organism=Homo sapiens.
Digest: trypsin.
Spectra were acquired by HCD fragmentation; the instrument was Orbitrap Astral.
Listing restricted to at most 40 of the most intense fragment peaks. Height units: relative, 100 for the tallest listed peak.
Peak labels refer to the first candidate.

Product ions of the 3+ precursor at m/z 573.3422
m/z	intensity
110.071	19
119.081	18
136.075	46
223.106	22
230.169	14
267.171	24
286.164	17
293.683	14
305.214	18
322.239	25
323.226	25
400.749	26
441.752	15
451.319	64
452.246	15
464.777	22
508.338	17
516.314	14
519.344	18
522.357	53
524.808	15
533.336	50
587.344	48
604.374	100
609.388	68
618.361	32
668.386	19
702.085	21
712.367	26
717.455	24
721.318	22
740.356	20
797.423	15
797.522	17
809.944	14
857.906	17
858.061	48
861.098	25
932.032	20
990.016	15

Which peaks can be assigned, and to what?
136.08 (Y immonium); 267.17 (b2(2+)); 293.68 (b3-H2O(2+)); 305.21 (cleaved tag); 400.75 (b5-H2O(2+)); 441.75 (y5-H2O(2+)); 451.32 (y1); 464.78 (b6-H2O(2+)); 516.31 (b2-NH3); 522.36 (y2); 533.34 (b2); 587.34 (b3-NH3); 604.37 (b3); 609.39 (y3); 717.46 (b4)

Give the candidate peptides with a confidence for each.
(tmtpro)-R(cit)AALTQYSAK(tmtpro) 90%

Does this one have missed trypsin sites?
No, none.

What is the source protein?
SRC kinase signaling inhibitor 1 (SRCIN1, Q9C0H9), residues 919 to 928.